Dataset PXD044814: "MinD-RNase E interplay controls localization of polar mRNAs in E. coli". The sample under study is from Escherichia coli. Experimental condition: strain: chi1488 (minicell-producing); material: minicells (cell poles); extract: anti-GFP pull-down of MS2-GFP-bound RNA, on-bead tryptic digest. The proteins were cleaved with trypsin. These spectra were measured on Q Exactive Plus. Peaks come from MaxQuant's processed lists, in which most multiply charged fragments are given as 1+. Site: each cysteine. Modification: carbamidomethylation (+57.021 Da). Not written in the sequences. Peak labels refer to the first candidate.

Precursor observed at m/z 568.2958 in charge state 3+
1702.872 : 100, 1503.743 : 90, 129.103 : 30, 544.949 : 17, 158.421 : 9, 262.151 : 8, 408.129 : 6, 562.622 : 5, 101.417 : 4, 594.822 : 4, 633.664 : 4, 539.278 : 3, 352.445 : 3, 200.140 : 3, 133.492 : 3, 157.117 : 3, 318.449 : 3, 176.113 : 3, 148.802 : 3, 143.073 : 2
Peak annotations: 262.151 y2 +SR; 594.822 y10++; 1503.743 y13 +GEE; 200.140 b2 +AK; 562.622 precursor-NH3+++; 1702.872 precursor
Top hit: AKGEEGLTREQIESR
Posterior probability: 60%
Runners-up: none of these, 40%